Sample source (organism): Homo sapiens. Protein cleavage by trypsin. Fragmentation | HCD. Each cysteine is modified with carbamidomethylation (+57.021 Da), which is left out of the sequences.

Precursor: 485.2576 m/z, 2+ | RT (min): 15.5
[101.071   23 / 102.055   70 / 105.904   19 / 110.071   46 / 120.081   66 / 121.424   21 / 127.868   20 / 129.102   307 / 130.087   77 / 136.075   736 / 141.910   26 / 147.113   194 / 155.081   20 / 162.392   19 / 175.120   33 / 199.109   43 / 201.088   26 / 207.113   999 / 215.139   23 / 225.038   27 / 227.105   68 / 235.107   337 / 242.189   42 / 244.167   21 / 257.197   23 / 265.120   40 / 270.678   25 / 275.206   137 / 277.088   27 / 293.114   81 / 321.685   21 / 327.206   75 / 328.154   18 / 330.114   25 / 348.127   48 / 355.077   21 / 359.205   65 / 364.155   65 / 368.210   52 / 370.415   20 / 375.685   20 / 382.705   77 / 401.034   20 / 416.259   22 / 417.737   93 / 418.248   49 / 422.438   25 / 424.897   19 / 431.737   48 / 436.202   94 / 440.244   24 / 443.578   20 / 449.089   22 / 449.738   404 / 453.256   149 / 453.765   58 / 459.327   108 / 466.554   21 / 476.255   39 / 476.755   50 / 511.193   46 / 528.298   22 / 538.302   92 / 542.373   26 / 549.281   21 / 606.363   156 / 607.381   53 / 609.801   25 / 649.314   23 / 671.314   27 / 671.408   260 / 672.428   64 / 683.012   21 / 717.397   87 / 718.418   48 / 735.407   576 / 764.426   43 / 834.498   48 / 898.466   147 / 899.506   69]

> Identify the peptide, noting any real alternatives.
* AYEM[Oxidation]ALKK - confident, 99%

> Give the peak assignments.
a2 at 207.11, immonium Y at 136.08, y6 at 735.41, y7²⁺ at 449.74, b2 at 235.11, y1-H2O at 129.10, y6-CH4SO at 671.41, y1 at 147.11, y5 at 606.36, parent-CH4SO²⁺ at 453.26, y7 at 898.47, y2 at 275.21, y4 at 459.33, y7-CH4SO²⁺ at 417.74, y6-H2O at 717.40, int(YE) at 293.11, y1-NH3 at 130.09, immonium E at 102.06, y6-H2O²⁺ at 359.21, b3 at 364.16, y6²⁺ at 368.21, int(YE-CO) at 265.12, parent-H2O²⁺ at 476.26, y2-H2O at 257.20

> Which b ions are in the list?
b2 and b3.

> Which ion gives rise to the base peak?
m/z 207.113 is labelled a2, which refers to the first 2 residues (AY), charge 1+, minus CO.